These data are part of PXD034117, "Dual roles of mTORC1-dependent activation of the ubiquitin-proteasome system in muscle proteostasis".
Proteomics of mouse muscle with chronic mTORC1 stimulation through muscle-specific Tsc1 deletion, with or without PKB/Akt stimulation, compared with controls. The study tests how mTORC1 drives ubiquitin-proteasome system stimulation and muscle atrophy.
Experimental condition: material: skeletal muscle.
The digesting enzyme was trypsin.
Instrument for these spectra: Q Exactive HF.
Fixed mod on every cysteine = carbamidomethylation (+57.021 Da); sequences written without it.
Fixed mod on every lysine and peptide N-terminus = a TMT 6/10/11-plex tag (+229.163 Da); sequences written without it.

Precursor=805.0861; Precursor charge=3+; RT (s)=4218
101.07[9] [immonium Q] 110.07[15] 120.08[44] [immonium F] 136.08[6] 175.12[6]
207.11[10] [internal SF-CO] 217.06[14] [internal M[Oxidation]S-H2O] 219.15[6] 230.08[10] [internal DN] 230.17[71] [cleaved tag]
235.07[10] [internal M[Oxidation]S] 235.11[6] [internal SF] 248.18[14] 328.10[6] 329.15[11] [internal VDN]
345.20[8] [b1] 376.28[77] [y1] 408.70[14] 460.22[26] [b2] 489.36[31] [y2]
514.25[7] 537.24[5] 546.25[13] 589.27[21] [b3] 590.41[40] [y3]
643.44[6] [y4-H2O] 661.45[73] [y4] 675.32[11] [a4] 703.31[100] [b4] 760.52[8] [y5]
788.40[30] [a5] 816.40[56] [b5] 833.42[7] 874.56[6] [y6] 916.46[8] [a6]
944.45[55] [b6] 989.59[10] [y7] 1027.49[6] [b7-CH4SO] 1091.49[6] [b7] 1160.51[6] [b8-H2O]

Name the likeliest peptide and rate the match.
DDENLQM[Oxidation]SFVDNVATLK, 99%

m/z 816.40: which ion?
The ion b5 accounts for m/z 816.40: the first 5 residues (DDENL), charge 1+.